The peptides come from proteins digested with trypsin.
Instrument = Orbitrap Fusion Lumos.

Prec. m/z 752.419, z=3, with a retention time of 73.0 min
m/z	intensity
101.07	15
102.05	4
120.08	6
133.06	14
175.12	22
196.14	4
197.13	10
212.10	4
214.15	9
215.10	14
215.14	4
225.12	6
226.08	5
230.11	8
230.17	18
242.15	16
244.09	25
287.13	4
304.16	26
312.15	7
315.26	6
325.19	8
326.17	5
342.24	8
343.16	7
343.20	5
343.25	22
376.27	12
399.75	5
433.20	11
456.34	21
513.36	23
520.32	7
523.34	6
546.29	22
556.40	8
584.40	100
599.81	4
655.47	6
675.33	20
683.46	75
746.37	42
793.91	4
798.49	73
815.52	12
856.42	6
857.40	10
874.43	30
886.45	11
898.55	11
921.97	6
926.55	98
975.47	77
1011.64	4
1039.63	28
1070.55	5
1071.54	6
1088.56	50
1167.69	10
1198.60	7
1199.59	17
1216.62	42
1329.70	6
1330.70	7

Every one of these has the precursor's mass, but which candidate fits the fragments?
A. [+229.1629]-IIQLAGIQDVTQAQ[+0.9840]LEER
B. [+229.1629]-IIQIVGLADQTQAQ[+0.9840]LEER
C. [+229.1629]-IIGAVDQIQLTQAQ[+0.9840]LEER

C ([+229.1629]-IIGAVDQIQLTQAQ[+0.9840]LEER).

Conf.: 0.99
Labelled peaks:
ion	m/z
y1	175.12
y2	304.16
y3	433.20
y4	546.29
y5	675.33
y6	746.37
y7	874.43
y8	975.47
y9	1088.56
y10	1216.62
y11	1329.70
b1	343.25
b2	456.34
b3	513.36
b4	584.40
b5	683.46
b6	798.49
b7	926.55
b8	1039.63
b9	1167.69
y2-NH3	287.13
y7-H2O	856.42
y7-NH3	857.40
y9-H2O	1070.55
y10-H2O	1198.60
y10-NH3	1199.59
y10-H2O++	599.81
a1	315.26
a4	556.40
a5	655.47
a7	898.55
a8	1011.64
internal-LT-H2O	197.13
internal-TQ-H2O	212.10
internal-QI-CO	214.15
internal-VD	215.10
internal-LT	215.14
internal-TQ	230.11
internal-QI	242.15
internal-DQ	244.09
internal-QLT-H2O	325.19
internal-VDQ	343.16
internal-QLT	343.20
imm(Q)	101.07
imm(E)	102.05
intact tag	230.17
y9-H2O iso1	1071.54
y11 iso1	1330.70